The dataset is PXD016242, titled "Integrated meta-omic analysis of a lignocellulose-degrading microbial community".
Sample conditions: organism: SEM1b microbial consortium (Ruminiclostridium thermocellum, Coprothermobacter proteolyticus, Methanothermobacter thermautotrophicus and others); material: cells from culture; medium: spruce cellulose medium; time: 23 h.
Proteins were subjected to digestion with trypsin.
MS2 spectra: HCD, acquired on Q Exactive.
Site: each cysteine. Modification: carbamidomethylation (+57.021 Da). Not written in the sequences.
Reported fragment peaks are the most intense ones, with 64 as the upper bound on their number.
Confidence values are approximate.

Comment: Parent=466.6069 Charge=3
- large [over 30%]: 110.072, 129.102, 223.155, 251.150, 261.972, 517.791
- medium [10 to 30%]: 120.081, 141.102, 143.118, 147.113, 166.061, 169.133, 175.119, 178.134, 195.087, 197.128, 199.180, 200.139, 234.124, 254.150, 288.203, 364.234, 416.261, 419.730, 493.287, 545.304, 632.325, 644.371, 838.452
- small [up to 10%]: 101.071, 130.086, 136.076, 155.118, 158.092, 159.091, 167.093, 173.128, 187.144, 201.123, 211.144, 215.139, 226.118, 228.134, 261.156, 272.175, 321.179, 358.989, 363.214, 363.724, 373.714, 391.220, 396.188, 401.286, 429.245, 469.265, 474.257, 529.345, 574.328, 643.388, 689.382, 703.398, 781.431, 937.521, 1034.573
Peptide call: LHIPVGHVEAGLR
Chance of being right: 0.99
Explained intensity: 55%
Cleavages seen: 10 of 12
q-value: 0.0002
Measured neutral mass: 1396.799 Da
Peak labels: 251.150 (b2), 110.072 (immonium H), 517.791 (y10^2+), 223.155 (a2), 169.133 (internal PV-CO), 644.371 (y6), 175.119 (y1), 545.304 (y5), 364.234 (b3), 838.452 (y8), 419.730 (y8^2+), 416.261 (y4), 288.203 (y2), 195.087 (internal GH), 197.128 (internal PV), 254.150 (internal PVG), 469.265 (y9^2+), 391.220 (y7^2+), 937.521 (y9), 574.328 (y11^2+), 167.093 (internal GH-CO), 158.092 (y1-NH3), 781.431 (y7), 211.144 (internal IP), 1034.573 (y10)